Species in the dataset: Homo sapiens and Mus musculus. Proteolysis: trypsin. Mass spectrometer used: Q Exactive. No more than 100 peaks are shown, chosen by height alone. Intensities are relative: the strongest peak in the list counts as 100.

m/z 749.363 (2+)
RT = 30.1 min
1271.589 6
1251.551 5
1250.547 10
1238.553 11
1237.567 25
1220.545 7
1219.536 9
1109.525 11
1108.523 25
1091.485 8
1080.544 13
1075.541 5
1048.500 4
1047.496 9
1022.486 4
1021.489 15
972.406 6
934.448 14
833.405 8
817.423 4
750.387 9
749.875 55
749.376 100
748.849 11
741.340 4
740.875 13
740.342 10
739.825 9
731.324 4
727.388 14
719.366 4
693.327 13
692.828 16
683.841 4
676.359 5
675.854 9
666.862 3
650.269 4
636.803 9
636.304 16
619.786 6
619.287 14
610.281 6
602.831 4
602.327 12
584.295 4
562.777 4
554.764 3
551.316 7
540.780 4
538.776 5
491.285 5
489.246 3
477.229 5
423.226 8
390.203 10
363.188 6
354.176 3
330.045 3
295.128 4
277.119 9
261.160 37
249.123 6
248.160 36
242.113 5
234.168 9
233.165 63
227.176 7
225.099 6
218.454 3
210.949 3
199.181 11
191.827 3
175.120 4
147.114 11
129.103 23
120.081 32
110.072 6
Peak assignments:
233.165  a2
261.160  b2
248.160  y2
120.081  F immonium
1108.523  y10
1237.567  y11
129.103  y1-H2O
692.828  y12^2
1021.489  y9
619.287  y11^2
934.448  y8
693.327  y12^2 isotope
1109.525  y10 isotope
147.114  y1
1250.547  b11
390.203  b3
234.168  a2 isotope
1219.536  y11-H2O
277.119  internal FE
1091.485  y10-NH3
833.405  y7
1220.545  y11-H2O isotope
619.786  y11^2 isotope
249.123  internal FE-CO
363.188  y3
610.281  y11-H2O^2
1251.551  b11 isotope
491.285  y4
477.229  b4
1022.486  y9 isotope
719.366  y6
554.764  y10^2
Candidate sequences:
- LFESSTNNNKDTK, 99%
Modifications: none | Monoisotopic mass: 1496.7107 Da | Bonds covered: 11 of 12 | Specificity: one end was not made by the enzyme | Order not fixed by the main ion series: none